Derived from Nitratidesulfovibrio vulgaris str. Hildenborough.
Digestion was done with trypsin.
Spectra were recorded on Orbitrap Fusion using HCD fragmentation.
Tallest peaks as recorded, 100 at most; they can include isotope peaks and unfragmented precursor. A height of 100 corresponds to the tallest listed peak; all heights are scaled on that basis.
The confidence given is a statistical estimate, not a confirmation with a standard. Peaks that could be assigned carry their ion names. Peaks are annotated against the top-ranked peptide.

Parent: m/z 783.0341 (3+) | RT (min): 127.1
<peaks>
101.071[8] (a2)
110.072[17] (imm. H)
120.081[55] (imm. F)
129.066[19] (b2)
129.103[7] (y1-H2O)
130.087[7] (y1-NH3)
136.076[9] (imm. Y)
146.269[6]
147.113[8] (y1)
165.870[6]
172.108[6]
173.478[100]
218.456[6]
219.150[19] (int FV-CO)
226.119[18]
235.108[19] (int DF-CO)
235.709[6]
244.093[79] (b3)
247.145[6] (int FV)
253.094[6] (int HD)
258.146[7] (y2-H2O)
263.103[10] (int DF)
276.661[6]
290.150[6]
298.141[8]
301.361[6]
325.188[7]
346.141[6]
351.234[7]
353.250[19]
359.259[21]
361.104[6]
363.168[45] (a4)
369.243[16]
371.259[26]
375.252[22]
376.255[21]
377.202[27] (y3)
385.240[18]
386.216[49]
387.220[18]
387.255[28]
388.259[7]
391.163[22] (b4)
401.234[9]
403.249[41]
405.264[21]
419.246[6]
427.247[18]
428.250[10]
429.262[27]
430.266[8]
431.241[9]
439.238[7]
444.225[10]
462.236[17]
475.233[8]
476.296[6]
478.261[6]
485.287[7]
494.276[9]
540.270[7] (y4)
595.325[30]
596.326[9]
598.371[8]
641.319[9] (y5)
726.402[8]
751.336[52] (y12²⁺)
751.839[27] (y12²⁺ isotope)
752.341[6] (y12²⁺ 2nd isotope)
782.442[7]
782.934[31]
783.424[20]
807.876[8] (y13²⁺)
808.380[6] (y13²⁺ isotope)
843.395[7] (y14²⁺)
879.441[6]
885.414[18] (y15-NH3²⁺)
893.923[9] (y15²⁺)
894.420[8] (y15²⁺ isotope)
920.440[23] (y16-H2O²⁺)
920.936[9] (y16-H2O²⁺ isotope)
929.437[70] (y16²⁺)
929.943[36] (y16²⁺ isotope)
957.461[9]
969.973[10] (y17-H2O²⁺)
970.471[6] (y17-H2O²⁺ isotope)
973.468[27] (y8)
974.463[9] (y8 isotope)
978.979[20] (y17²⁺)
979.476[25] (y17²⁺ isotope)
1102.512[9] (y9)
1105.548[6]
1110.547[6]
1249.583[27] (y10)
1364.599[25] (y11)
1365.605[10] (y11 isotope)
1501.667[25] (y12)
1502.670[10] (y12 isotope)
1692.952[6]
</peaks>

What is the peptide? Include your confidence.
AGDFVATAIHDFEGFQTYTEK (99%)

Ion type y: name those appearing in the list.
y1, y3, y4, y5, y8, y9, y10, y11, y12, y13, y14, y15, y16 and y17.

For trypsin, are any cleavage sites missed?
No, none.

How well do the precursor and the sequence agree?
0.0 ppm, based on a calculated m/z of 783.0341.

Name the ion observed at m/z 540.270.
Ion y4 is the peak at m/z 540.270: the last 4 residues (YTEK), charge 1+.